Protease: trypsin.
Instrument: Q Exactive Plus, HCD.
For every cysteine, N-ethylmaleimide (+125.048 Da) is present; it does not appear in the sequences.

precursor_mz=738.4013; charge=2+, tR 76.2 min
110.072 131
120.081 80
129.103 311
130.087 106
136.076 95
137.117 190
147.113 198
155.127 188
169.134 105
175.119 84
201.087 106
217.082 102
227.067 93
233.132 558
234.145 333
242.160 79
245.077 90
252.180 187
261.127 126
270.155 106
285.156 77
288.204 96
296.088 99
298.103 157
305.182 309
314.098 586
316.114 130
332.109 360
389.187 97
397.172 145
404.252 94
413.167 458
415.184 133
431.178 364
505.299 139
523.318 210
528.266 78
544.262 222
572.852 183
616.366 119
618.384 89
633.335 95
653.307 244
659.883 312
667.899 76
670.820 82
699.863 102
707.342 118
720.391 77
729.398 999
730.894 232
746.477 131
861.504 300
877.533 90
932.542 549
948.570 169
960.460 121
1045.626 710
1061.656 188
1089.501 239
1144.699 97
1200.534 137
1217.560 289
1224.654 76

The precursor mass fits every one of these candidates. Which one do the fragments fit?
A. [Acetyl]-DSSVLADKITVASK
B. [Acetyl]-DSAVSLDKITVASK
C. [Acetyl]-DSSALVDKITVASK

A. Matched b and y ions stand at 19 for A, 13 for B and 14 for C.

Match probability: 90%
Explained peaks: {"y1": 147.113, "y2": 234.145, "y3": 305.182, "y4": 404.252, "y5": 505.299, "y6": 618.384, "y7": 746.477, "y8": 861.504, "y9": 932.542, "y10": 1045.626, "y10^2+": 523.318, "y11": 1144.699, "y11^2+": 572.852, "y12^2+": 616.366, "y13^2+": 659.883, "b2": 245.077, "b3": 332.109, "b4": 431.178, "b5": 544.262, "y1-H2O": 129.103, "y1-NH3": 130.087, "b2-H2O": 227.067, "b3-H2O": 314.098, "b4-H2O": 413.167, "b10-NH3^2+": 528.266, "b12-H2O": 1224.654, "a2": 217.082, "precursor-H2O^2+": 729.398}